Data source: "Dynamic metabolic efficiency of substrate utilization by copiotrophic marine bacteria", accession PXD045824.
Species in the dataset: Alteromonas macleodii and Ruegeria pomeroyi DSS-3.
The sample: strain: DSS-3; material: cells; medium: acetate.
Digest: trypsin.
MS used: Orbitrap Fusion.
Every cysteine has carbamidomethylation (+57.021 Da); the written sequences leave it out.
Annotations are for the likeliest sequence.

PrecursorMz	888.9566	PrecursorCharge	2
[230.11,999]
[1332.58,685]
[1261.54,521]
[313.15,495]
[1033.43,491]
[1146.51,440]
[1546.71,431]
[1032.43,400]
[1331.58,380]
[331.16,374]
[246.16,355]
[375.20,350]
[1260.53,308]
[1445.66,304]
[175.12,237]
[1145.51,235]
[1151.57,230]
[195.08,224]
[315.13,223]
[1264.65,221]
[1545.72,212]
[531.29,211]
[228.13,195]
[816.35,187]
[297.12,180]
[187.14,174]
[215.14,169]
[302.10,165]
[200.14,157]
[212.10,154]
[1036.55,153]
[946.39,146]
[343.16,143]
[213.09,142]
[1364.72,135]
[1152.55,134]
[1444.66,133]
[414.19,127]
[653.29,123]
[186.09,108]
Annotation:
175.12,y1
531.29,y5
1036.55,y10
1151.57,y11
1264.65,y12
315.13,b3
297.12,b3-H2O
Possible identities: {"EGQVVIDFGTSLPASTR": "90%"}
Modifications: none
Calculated monoisotopic mass: 1775.9054 Da
Matched intensity: 13%
Cleavages seen: 6 of 16
Source protein: 6-phosphogluconate dehydrogenase domain protein (SPO2428, Q5LQR0)
Organism: Ruegeria pomeroyi
Observed mass: 1775.899 Da
Residues the ladder does not order: E1-Q3, F8-L12, P13-T16
Probably mixed in: TQTLADLSEYYDEAR (2+), giving b2 230.11, y2 246.16, b3 331.16, y3 375.20, y5 653.29, y6 816.35, y8 1032.43, y9 1145.51, y10 1260.53, y11 1331.58, y12 1444.66